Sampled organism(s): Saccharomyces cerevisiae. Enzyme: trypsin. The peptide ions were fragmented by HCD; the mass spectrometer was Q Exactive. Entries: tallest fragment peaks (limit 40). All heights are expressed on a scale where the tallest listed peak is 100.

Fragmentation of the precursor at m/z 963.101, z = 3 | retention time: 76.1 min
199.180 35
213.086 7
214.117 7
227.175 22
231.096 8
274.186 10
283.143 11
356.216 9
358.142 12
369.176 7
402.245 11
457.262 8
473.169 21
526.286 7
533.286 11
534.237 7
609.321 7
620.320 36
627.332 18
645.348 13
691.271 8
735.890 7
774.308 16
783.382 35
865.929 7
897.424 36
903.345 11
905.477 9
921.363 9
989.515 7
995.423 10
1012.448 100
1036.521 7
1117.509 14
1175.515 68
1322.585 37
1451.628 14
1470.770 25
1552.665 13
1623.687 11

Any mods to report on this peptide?
Yep: deamidation on N17.

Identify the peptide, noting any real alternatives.
LIETSTPMEDFATEFYN(deam)NYSMQVR, confident

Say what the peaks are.
199.180: a2; 213.086: ET-H2O internal; 227.175: b2; 231.096: ET internal; 274.186: y2; 356.216: b3; 358.142: PME internal; 402.245: y3; 457.262: b4; 473.169: PMED internal; 526.286: b5-H2O; 533.286: y4; 620.320: y5; 627.332: b6-H2O; 645.348: b6; 691.271: PMEDFA internal; 783.382: y6; 897.424: y7; 995.423: y8-NH3; 1012.448: y8; 1117.509: b10; 1175.515: y9; 1322.585: y10; 1451.628: y11; 1552.665: y12; 1623.687: y13